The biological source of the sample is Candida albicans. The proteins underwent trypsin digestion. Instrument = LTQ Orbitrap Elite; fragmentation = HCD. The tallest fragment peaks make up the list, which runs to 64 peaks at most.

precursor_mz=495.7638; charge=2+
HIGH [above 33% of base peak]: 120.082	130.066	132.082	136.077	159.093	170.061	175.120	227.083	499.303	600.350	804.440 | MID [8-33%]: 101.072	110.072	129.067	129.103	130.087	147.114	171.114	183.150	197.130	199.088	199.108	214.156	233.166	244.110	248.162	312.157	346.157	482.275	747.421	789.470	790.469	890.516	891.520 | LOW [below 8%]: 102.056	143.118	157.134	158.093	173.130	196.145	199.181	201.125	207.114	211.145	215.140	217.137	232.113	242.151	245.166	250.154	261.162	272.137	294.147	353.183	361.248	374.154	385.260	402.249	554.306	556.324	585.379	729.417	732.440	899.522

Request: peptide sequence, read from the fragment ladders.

The neutral mass of the precursor (m/z 495.7638, 2+) is 989.513 Da.

Reading from the C-terminal end, the y series starts at water plus a proton (19.018):
y1 175.120: +156.102 = R
y3 402.249: +227.129 = possibly A + R, or L/I + N, or Q + V
y4 499.303: +97.054 = P
y5 600.350: +101.047 = T
y6 747.421: +147.071 = F
y7 804.440: +57.019 = G
Spacing between the final y ion and MH+: 186.08 = W

Together the steps give WGFTP[227.129 Da]R, with each open stretch written as its mass.

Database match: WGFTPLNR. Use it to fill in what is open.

227.129: LN, 227.127 by calculation
Peptide mass: 989.508 Da (calculated).

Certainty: almost certain
Labelled peaks: 159.093 immonium W, 120.082 immonium F, 499.303 y4+, 804.440 y7+, 175.120 y1+, 600.350 y5+, 244.110 b2+, 747.421 y6+, 171.114 int. TP-CO, 482.275 y4-NH3+, 183.150 int. PL-CO, 199.108 int. TP, 272.137 y2-NH3+, 158.093 y1-NH3+, 250.154 y4++, 729.417 y6-H2O+, 211.145 int. PL, 402.249 y3+